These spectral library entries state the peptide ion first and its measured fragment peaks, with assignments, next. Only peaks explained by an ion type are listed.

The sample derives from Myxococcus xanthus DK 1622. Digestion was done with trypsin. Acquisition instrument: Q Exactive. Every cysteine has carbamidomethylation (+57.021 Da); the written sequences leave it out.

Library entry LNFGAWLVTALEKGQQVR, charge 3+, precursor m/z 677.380
159.0911 52 imm. W
175.1188 32 y1
200.1389 11 a2
211.1070 44 b2-NH3
228.1342 100 b2
314.1707 24 int ALE
315.1454 21 int GAW
415.1980 10 b4-NH3
428.2307 10 int GAWL
565.3201 23 y10 2+
587.3276 40 y5
614.8551 34 y11 2+
671.3959 37 y12 2+
715.4210 29 y6
764.4349 28 y13 2+
764.9402 35 y13 2+ isotope
828.4594 34 y15 2+
844.4650 36 y7
902.0005 25 y16 2+
957.5422 25 y8
1028.5820 33 y9
1129.6334 70 y10
1228.7007 47 y11
Assignment confidence: 99%

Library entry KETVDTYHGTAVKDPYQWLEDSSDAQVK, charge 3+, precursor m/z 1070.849
240.1342 25 b2-H2O
246.1807 38 y2
258.1446 19 b2
389.1802 29 int PYQ
445.2775 73 y4
573.2856 41 b5
734.3666 63 y7
764.3748 41 b14-H2O 2+
773.3839 68 b14 2+
833.3897 24 y14 2+
837.3981 24 b7
849.3932 57 y8
946.4469 19 y16-NH3 2+
967.4653 26 b17 2+
967.9712 35 b17 2+ isotope
974.4603 45 b8
978.4368 100 y9
1060.5078 34 b18 2+
1065.1781 33 prec-NH3 3+
1091.5217 94 y10
1117.0452 23 b19 2+
1119.0370 21 y20 2+
1277.6056 92 y11
1388.6423 19 y12-NH3
1405.6639 30 y12
1545.7548 59 b14
1665.7765 75 y14
1780.7917 30 y15
Assignment confidence: 99%